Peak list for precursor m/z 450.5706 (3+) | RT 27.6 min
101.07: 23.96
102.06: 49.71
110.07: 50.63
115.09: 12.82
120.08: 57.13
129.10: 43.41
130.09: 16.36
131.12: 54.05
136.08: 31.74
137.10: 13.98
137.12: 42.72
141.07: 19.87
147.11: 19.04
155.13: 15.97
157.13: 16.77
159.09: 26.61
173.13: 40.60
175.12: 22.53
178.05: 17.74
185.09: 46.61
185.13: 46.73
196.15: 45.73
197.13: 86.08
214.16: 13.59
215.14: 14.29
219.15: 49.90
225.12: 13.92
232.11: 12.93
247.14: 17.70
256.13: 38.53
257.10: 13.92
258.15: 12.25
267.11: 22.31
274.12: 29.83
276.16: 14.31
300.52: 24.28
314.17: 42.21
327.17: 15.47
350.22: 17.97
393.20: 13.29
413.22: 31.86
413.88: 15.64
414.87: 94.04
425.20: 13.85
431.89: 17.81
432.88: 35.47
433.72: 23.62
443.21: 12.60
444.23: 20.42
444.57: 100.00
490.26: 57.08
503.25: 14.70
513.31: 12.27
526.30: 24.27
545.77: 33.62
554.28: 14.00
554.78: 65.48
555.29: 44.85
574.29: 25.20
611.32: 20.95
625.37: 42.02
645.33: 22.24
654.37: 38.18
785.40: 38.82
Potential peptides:
#1 QLELR(+10)QEEER(+10), 99%
Modifications: a heavy SILAC label on R5 and a heavy SILAC label on R10
Theoretical neutral mass: 1348.6850 Da
Precursor error: +3.7 ppm
Bond coverage: 7 of 9
Observed mass: 1348.690 Da
Residues the ladder does not order: R5-E7
Identified fragments:
101.07: 23.96 (a1)
102.06: 49.71 (immonium E)
110.07: 50.63 (?)
115.09: 12.82 (?)
120.08: 57.13 (?)
129.10: 43.41 (?)
130.09: 16.36 (?)
131.12: 54.05 (?)
136.08: 31.74 (?)
137.10: 13.98 (?)
137.12: 42.72 (?)
141.07: 19.87 (?)
147.11: 19.04 (?)
155.13: 15.97 (?)
157.13: 16.77 (?)
159.09: 26.61 (?)
173.13: 40.60 (?)
175.12: 22.53 (?)
178.05: 17.74 (?)
185.09: 46.61 (?)
185.13: 46.73 (y1)
196.15: 45.73 (?)
197.13: 86.08 (?)
214.16: 13.59 (a2)
215.14: 14.29 (?)
219.15: 49.90 (?)
225.12: 13.92 (b2-NH3)
232.11: 12.93 (?)
247.14: 17.70 (?)
256.13: 38.53 (?)
257.10: 13.92 (?)
258.15: 12.25 (?)
267.11: 22.31 (?)
274.12: 29.83 (?)
276.16: 14.31 (?)
300.52: 24.28 (?)
314.17: 42.21 (y2)
327.17: 15.47 (?)
350.22: 17.97 (?)
393.20: 13.29 (?)
413.22: 31.86 (?)
413.88: 15.64 (?)
414.87: 94.04 (?)
425.20: 13.85 (y3-H2O)
431.89: 17.81 (?)
432.88: 35.47 (?)
433.72: 23.62 (y6 2+)
443.21: 12.60 (y3)
444.23: 20.42 (?)
444.57: 100.00 (parent-H2O 3+)
490.26: 57.08 (y7 2+)
503.25: 14.70 (?)
513.31: 12.27 (?)
526.30: 24.27 (?)
545.77: 33.62 (y8-H2O 2+)
554.28: 14.00 (?)
554.78: 65.48 (y8 2+)
555.29: 44.85 (?)
574.29: 25.20 (?)
611.32: 20.95 (y9 2+)
625.37: 42.02 (?)
645.33: 22.24 (?)
654.37: 38.18 (?)
785.40: 38.82 (?)

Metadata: Sample conditions: organism: Homo sapiens; hepatitis C virus; strain: Huh7.5; material: cell lysate streptavidin pull-down; extract: biotinylated proteins, streptavidin enrichment, in-gel trypsin digest. The proteins underwent trypsin digestion. Fragment spectra were generated by HCD and measured on Q Exactive.